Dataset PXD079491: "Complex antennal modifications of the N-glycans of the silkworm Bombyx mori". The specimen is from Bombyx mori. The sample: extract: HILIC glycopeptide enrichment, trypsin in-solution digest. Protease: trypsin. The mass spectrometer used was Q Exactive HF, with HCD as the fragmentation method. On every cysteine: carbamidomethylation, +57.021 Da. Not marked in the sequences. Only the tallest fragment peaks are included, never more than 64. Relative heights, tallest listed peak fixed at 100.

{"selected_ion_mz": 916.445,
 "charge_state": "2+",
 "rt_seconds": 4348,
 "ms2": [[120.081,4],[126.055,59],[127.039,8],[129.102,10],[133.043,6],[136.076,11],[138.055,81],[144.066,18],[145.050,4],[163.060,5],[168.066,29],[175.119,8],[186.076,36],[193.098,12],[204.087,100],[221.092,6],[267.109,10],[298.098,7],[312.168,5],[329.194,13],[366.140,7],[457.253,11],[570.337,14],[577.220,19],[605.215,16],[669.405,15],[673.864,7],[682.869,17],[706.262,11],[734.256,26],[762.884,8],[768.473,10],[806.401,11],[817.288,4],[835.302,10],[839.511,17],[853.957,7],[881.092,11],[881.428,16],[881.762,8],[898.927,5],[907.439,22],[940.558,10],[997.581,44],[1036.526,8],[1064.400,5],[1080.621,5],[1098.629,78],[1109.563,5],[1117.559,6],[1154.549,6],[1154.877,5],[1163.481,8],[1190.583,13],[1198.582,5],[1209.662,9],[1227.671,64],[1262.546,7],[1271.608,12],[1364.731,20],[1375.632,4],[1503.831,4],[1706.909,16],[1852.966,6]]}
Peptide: GYSCHETGTAVVIQGPR
Est. probability: 99%
Competing matches: none close
PTMs: only the fixed ones
Formula: C77H122N24O26S
Explained intensity: 52%
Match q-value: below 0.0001
Source protein: S-methyl-5'-thioadenosine phosphorylase (733102, Q1HQ82)
Residues whose order the peaks leave open: G1-Y2, G15-P16
Peak assignments: 133.043 [immonium C(cam)] | 136.076 [immonium Y] | 175.119 [y1] | 193.098 [a2] | 221.092 [b2] | 267.109 [int. HE] | 298.098 [int. CH] | 312.168 [y3-NH3] | 329.194 [y3] | 457.253 [y4] | 570.337 [y5] | 577.220 [a5] | 605.215 [b5] | 669.405 [y6] | 673.864 [y13-H2O 2+] | 682.869 [y13 2+] | 706.262 [a6] | 734.256 [b6] | 762.884 [y14 2+] | 768.473 [y7] | 806.401 [y15 2+] | 817.288 [b7-H2O] | 835.302 [b7] | 839.511 [y8] | 907.439 [precursor-H2O 2+] | 940.558 [y9] | 997.581 [y10] | 1080.621 [y11-H2O] | 1098.629 [y11] | 1163.481 [b11] | 1209.662 [y12-H2O] | 1227.671 [y12] | 1262.546 [b12] | 1364.731 [y13] | 1375.632 [b13]